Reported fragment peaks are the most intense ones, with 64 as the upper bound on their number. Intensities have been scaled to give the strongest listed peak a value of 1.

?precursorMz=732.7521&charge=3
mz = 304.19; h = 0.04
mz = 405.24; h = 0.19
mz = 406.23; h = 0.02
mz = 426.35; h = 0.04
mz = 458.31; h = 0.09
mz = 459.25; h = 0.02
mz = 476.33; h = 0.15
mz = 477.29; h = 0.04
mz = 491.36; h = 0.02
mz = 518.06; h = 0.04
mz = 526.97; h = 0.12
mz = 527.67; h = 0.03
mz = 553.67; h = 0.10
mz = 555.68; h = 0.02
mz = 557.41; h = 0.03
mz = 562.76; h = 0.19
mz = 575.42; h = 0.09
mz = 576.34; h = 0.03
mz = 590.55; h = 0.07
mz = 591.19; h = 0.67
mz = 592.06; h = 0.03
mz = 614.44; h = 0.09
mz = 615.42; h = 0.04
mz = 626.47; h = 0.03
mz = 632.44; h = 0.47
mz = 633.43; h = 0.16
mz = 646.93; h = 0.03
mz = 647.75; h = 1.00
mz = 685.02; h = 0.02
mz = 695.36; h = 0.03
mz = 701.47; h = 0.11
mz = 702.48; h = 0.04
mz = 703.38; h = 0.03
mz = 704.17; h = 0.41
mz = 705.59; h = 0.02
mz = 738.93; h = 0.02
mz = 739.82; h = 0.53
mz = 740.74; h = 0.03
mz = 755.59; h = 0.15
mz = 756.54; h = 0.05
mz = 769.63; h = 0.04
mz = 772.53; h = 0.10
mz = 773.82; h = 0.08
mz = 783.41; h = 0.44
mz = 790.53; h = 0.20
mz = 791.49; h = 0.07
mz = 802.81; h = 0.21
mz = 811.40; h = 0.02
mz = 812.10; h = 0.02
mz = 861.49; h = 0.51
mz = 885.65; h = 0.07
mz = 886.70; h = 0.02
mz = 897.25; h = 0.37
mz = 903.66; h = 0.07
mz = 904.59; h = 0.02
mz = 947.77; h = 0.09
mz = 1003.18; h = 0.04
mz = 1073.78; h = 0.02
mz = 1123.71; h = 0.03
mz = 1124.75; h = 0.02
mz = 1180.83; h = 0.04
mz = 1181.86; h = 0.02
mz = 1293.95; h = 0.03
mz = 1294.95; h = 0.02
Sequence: (tmt)-IVLAEPEAAGLLASGVATER
Posterior probability: 99%
Modified residues: a TMT 6/10/11-plex tag on the N-terminus
Calculated monoisotopic mass: 2195.2364 Da
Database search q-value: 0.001
Source protein: Tryptophan synthase beta chain-like PALP domain-containing protein (PECAL_2P12200, A0A8J2WTY2)
Observed mass: 2195.234 Da
Annotation:
647.75  b11(2+)
591.19  b10(2+)
739.82  b13(2+)
861.49  b16(2+)
632.44  y6
783.41  b14(2+)
704.17  b12(2+)
802.81  b15-H2O(2+)
790.53  y8
405.24  y3
633.43  y6 13C
476.33  y4
755.59  b5
526.97  b8(2+)
701.47  y7-H2O
772.53  y8-H2O
614.44  y6-H2O
458.31  y4-H2O
575.42  y5
791.49  y8 13C
885.65  y9-H2O
903.66  y9
756.54  b5 13C
1180.83  b10
477.29  y4 13C
304.19  y2
626.47  b4
1293.95  b11
1123.71  b9
557.41  y5-H2O
576.34  y5 13C
1181.86  b10 13C
904.59  y9 13C
886.70  y9-H2O 13C
406.23  y3 13C
459.25  y4-H2O 13C
1294.95  b11 13C
1124.75  b9 13C
1073.78  y11

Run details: Sampled organism(s): Pelagomonas calceolata. Sample details: strain: CCMP1756; material: cells; medium: Aquil synthetic seawater; mixed conditions: iron replete, deplete and resupply at high and low light, day and night, plus pooled reference; fraction: 10. enzyme=trypsin. Peptides were fragmented with CID and the spectra were recorded on LTQ Orbitrap Velos. The fragment scans are low resolution (about ±0.5 m/z).